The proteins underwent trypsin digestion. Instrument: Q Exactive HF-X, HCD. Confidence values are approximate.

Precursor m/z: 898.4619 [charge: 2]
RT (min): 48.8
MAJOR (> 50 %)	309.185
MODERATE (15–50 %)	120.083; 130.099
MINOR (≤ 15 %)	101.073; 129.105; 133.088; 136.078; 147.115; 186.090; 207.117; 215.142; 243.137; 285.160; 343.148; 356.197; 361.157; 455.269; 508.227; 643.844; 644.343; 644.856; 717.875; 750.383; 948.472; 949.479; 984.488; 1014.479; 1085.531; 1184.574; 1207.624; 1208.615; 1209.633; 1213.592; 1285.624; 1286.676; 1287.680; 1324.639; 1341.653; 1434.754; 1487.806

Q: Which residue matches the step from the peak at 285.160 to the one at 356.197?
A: The residue matching the gap of 71.037 is alanine (A), residue mass 71.037.

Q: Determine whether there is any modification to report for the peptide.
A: Affirmative: oxidation on M11.

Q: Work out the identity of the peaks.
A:
- 147.115: y1 +K
- 750.383: y6
- 984.488: y8 +SF
- 1085.531: y9 +T
- 1213.592: y10 +Q
- 1341.653: y11 +Q
- 285.160: b3 +AVN
- 356.197: b4 +A
- 455.269: b5 +V
- 129.105: y1-18
- 101.073: Imm-Q
- 120.083: Imm-F

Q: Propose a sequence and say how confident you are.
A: {"AVNAVQQTSFM(+15.99)DVLEK": "99%"}

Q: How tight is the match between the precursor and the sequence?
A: m/z calculated: 898.4484. Resulting error: +15.1 ppm.